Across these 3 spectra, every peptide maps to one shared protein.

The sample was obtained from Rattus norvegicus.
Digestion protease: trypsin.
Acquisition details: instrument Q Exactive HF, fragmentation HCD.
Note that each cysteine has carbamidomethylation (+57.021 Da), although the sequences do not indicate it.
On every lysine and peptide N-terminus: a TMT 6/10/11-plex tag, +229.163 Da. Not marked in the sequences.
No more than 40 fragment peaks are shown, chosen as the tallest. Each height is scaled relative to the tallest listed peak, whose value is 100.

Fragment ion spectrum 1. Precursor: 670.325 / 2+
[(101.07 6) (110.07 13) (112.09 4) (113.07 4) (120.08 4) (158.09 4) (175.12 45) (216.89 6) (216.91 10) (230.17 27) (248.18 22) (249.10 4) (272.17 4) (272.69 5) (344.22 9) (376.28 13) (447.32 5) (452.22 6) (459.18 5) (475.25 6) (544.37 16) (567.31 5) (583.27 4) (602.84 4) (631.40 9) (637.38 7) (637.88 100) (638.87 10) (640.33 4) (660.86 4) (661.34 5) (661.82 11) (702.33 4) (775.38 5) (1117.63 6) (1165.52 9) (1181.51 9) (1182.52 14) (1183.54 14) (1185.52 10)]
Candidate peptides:
1. NMYHQFDR, high, 99%
Ion assignments:
[(101.07 6) [immonium Q] (110.07 13) [immonium H] (112.09 4) [immonium R-NH3] (113.07 4) [none] (120.08 4) [immonium F] (158.09 4) [y1-NH3] (175.12 45) [y1] (216.89 6) [none] (216.91 10) [none] (230.17 27) [intact tag] (248.18 22) [none] (249.10 4) [none] (272.17 4) [none] (272.69 5) [none] (344.22 9) [b1] (376.28 13) [none] (447.32 5) [none] (452.22 6) [b5^2] (459.18 5) [none] (475.25 6) [b2] (544.37 16) [none] (567.31 5) [none] (583.27 4) [b7^2] (602.84 4) [none] (631.40 9) [none] (637.38 7) [none] (637.88 100) [none] (638.87 10) [none] (640.33 4) [none] (660.86 4) [none] (661.34 5) [none] (661.82 11) [p-NH3^2] (702.33 4) [y5] (775.38 5) [b4] (1117.63 6) [none] (1165.52 9) [b7] (1181.51 9) [none] (1182.52 14) [none] (1183.54 14) [none] (1185.52 10) [none]]

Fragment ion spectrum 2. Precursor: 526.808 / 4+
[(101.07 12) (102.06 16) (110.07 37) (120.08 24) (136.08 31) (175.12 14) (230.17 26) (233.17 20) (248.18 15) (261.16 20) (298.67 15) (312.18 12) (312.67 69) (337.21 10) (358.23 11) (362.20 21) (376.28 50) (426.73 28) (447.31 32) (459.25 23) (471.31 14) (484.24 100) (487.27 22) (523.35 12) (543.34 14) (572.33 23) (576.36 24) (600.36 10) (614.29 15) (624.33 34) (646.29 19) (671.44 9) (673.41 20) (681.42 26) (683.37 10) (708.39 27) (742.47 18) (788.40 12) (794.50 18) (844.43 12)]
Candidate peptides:
1. QLEEDVKDLEAK, high, 99%
Ion assignments:
[(101.07 12) [immonium Q] (102.06 16) [immonium E] (110.07 37) [none] (120.08 24) [none] (136.08 31) [none] (175.12 14) [none] (230.17 26) [intact tag] (233.17 20) [none] (248.18 15) [none] (261.16 20) [none] (298.67 15) [none] (312.18 12) [none] (312.67 69) [none] (337.21 10) [none] (358.23 11) [b1] (362.20 21) [none] (376.28 50) [y1] (426.73 28) [none] (447.31 32) [y2] (459.25 23) [none] (471.31 14) [b2] (484.24 100) [none] (487.27 22) [none] (523.35 12) [none] (543.34 14) [none] (572.33 23) [none] (576.36 24) [y3] (600.36 10) [b3] (614.29 15) [none] (624.33 34) [none] (646.29 19) [none] (671.44 9) [y4-H2O] (673.41 20) [none] (681.42 26) [none] (683.37 10) [none] (708.39 27) [b8^2] (742.47 18) [none] (788.40 12) [none] (794.50 18) [none] (844.43 12) [b5]]

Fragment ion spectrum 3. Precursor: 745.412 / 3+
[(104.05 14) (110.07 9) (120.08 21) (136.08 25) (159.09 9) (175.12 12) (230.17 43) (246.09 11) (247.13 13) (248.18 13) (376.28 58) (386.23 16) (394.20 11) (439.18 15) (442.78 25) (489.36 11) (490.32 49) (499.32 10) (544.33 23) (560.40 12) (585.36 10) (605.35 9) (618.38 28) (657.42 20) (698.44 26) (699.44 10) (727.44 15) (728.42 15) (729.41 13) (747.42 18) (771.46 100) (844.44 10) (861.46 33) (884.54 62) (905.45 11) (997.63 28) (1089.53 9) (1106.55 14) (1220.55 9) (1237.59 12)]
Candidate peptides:
1. QSVLNIIMNMNEQNK, fairly high, 90%
Ion assignments:
[(104.05 14) [immonium M] (110.07 9) [none] (120.08 21) [none] (136.08 25) [none] (159.09 9) [none] (175.12 12) [none] (230.17 43) [intact tag] (246.09 11) [int(MN)] (247.13 13) [none] (248.18 13) [none] (376.28 58) [y1] (386.23 16) [none] (394.20 11) [none] (439.18 15) [none] (442.78 25) [none] (489.36 11) [none] (490.32 49) [y2] (499.32 10) [none] (544.33 23) [b3] (560.40 12) [none] (585.36 10) [none] (605.35 9) [none] (618.38 28) [y3] (657.42 20) [b4] (698.44 26) [none] (699.44 10) [none] (727.44 15) [none] (728.42 15) [none] (729.41 13) [y4-H2O] (747.42 18) [y4] (771.46 100) [b5] (844.44 10) [y5-NH3] (861.46 33) [y5] (884.54 62) [b6] (905.45 11) [none] (997.63 28) [b7] (1089.53 9) [y7-NH3] (1106.55 14) [y7] (1220.55 9) [none] (1237.59 12) [y8]]

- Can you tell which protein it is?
  Phosphatidylinositol-3,5-bisphosphate 3-phosphatase MTMR6 (Mtmr6, A0A0G2JXT6).

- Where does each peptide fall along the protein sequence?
  NMYHQFDR (535-542), QSVLNIIMNMNEQNK (548-562), QLEEDVKDLEAK (563-574).

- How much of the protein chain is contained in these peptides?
  35 of 655 residues; coverage 5%.